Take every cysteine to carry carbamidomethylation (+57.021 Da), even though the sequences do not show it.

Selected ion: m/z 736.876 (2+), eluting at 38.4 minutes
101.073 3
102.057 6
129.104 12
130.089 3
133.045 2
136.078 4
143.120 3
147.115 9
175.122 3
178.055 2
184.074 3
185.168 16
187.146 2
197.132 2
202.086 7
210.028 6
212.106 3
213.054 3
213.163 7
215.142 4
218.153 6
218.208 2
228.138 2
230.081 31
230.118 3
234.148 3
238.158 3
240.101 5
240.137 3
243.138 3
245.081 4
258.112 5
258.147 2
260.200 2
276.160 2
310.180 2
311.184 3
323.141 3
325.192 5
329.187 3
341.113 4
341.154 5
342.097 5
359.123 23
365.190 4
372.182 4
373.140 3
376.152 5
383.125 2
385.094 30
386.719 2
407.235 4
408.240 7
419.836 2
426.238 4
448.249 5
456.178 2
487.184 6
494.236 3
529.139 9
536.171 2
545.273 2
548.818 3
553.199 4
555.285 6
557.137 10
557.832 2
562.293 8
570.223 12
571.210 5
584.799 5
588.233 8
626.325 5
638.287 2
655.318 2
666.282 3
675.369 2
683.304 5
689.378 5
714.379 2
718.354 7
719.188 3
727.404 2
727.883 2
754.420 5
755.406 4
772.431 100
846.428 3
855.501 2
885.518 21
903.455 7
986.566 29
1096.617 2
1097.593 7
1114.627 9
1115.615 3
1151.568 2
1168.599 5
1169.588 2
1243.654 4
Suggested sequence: NDEQTLPLNTEAK
Reliability: confident
Modified residues: none; Theoretical neutral mass: 1471.7155 Da; Share of listed intensity explained: 63%; Bonds covered: 10 of 12; Precursor neutral mass: 1471.737 Da; Stretches of unproven order: N1-D2, T10-E11
Labelled peaks: 101.073 -> immonium Q, 102.057 -> immonium E, 129.104 -> y1-H2O, 130.089 -> y1-NH3, 147.115 -> y1, 187.146 -> int(TL-CO), 197.132 -> int(TL-H2O), 202.086 -> a2, 212.106 -> int(QT-H2O), 213.054 -> b2-NH3, 215.142 -> int(TL), 218.153 -> y2, 228.138 -> int(LN), 230.081 -> b2, 230.118 -> int(QT), 240.101 -> int(EQ-H2O), 245.081 -> int(DE), 258.112 -> int(EQ), 325.192 -> int(PLN), 329.187 -> y3-H2O, 341.113 -> b3-H2O, 342.097 -> b3-NH3, 359.123 -> b3, 373.140 -> int(DEQ), 386.719 -> y7++, 426.238 -> int(PLNT), 448.249 -> y4, 487.184 -> b4, 548.818 -> y10-H2O++, 555.285 -> int(PLNTE), 562.293 -> y5, 570.223 -> b5-H2O, 571.210 -> b5-NH3, 588.233 -> b5, 626.325 -> int(PLNTEA), 675.369 -> y6, 683.304 -> b6-H2O, 754.420 -> y7-H2O, 755.406 -> y7-NH3, 772.431 -> y7, 885.518 -> y8, 986.566 -> y9, 1096.617 -> y10-H2O, 1097.593 -> y10-NH3, 1114.627 -> y10

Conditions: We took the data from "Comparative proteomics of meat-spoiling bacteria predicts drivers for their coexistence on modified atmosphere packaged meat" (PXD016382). Sample details: material: bacterial cells; medium: meat simulation medium; time: exponential growth phase. Digestion was done with trypsin. How were the spectra acquired? On Q Exactive HF-X, using HCD.